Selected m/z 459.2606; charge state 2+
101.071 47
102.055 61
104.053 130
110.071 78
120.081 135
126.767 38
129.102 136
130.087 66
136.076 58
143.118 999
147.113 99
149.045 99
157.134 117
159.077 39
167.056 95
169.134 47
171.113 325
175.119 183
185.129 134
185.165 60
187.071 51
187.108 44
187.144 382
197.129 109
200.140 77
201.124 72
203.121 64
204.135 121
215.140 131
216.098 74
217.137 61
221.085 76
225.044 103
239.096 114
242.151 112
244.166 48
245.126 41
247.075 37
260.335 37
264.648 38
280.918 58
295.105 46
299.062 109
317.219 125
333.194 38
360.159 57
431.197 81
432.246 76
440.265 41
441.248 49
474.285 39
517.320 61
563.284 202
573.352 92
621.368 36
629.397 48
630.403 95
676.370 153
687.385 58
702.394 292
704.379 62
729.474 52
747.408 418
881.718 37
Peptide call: GIALMDIGK
Certainty: very high
Next best: nothing close
Mods: none
Molecular formula: C40H72N10O12S
Calculated monoisotopic mass: 916.5052 Da
Precursor error: +1.6 ppm
Observed mass: 916.507 Da
Order not shown by the fragments: G1-I2
Peak labels:
147.113 y1
204.135 y2
317.219 y3
432.246 y4
563.284 y5
676.370 y6
747.408 y7
171.113 b2
242.151 b3
129.102 y1-H2O
130.087 y1-NH3
187.108 y2-NH3
143.118 a2
157.134 internal-IA-CO
185.129 internal-IA
247.075 internal-MD
360.159 internal-LMD
431.197 internal-ALMD
104.053 imm. M

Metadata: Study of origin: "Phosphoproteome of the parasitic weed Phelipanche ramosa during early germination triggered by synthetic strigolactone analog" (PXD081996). The sample: organism: Phelipanche ramosa; material: seeds. The peptides result from digestion with trypsin. Recorded with HCD fragmentation (instrument: Orbitrap Exploris 240).